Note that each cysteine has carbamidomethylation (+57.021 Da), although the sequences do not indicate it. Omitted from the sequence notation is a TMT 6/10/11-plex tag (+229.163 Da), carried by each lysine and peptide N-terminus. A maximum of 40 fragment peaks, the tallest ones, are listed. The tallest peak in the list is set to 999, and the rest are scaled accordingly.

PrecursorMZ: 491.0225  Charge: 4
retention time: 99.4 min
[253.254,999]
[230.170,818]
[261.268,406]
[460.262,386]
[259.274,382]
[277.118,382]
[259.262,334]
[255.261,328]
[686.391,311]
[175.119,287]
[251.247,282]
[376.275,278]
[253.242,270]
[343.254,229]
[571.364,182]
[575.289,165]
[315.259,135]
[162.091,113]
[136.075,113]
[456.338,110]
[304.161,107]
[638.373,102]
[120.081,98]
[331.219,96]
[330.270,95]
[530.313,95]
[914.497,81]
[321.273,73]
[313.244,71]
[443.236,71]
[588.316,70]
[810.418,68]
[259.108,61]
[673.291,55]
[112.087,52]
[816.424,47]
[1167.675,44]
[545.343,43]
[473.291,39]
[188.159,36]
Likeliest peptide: LLDDLDKDDERR [near certain]
PTMs: only the fixed ones | Molecular formula: C77[13C]8H143N21[15N]2O29 | Error: -1.1 ppm | Bond coverage: 9 of 11 | From protein: Nuclear pore complex protein (MGAL_10B047593, A0A8B6EHD1) | Neutral mass: 1960.061 Da | Order not shown by the fragments: L5-D6, K7-D8
Marked peaks: immonium R-NH3 = 112.09, y1+ = 175.12, cleaved tag = 230.17, a1+ = 315.26, y2+ = 331.22, b1+ = 343.25, y3-NH3+ = 443.24, b2+ = 456.34, y3+ = 460.26, b3+ = 571.36, y4+ = 575.29, internal DKD = 588.32, y5-NH3+ = 673.29, b4+ = 686.39, b6+ = 914.50

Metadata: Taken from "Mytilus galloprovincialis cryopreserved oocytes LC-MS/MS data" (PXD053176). Organism of origin: Mytilus galloprovincialis. Conditions of this sample: material: oocytes; multiplexed conditions: seawater control, DMSO 1.5 M, ethylene glycol 1.5 M, each cryoprotectant with flash freezing or monitored slow freezing; fraction: 3. The protease here was trypsin. The instrument was LTQ Orbitrap Elite.